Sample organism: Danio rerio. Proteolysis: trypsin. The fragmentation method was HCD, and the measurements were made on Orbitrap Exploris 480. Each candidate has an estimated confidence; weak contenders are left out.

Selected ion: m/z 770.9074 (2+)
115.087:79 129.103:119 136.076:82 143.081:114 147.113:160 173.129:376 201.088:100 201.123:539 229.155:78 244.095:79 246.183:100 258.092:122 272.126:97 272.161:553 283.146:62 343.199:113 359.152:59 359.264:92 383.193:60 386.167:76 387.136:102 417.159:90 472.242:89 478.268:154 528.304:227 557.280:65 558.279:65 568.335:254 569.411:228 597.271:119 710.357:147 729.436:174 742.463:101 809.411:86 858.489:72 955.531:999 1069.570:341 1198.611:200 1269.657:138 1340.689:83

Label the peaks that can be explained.
- y1+, 147.113
- y2+, 246.183
- y3+, 359.264
- y5+, 569.411
- y6+, 729.436
- y8+, 955.531
- y8++, 478.268
- y9+, 1069.570
- y10+, 1198.611
- y11+, 1269.657
- y12+, 1340.689
- b2+, 201.123
- b3+, 272.161
- b4+, 343.199
- b5+, 472.242
- y1-H2O+, 129.103
- y2-NH3+, 229.155
- a2+, 173.129
- int AA-CO, 115.087
- int AA, 143.081
- int AE, 201.088
- int EN, 244.095
- int C[+57.0215]P, 258.092
- int AAE, 272.126
- int AAEN, 386.167
- int PEC[+57.0215], 387.136
- int PEC[+57.0215]PL, 597.271
- int PEC[+57.0215]PLL, 710.357

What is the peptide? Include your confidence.
SLAAENPEC[+57.0215]PLLVK (prob. 0.99)

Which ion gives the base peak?
The ion at m/z 955.531 is y8+, corresponding to the last 8 residues (PECPLLVK), charge 1+.

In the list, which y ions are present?
y1, y2, y3, y5, y6, y8, y9, y10, y11 and y12.

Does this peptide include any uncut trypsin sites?
No, none.

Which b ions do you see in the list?
b2, b3, b4 and b5.